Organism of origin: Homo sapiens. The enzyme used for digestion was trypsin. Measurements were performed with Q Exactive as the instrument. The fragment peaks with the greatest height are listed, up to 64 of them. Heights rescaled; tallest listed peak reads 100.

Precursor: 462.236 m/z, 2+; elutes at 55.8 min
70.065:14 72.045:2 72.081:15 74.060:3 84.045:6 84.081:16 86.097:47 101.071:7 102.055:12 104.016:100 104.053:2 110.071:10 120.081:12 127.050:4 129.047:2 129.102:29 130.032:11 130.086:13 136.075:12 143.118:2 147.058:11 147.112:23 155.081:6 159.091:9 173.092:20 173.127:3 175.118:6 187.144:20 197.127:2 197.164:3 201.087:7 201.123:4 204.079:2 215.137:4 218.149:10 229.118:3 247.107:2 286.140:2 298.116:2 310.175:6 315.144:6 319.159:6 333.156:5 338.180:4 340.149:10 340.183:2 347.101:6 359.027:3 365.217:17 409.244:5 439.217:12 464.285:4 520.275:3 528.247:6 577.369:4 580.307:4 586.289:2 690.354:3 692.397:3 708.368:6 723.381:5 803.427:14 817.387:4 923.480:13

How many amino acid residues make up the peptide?
8 amino acid residues.

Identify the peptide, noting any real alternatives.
{"C[+71.0371]GDLVFAK": 0.99}

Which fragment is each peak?
147.11 y1
218.15 y2
365.22 y3
464.29 y4
577.37 y5
692.40 y6
347.10 b3
129.10 y1-H2O
130.09 y1-NH3
201.12 y2-NH3
147.06 a1
204.08 a2
286.14 int(GDL)
72.08 immonium V
84.08 immonium K-NH3
86.10 immonium L/I
120.08 immonium F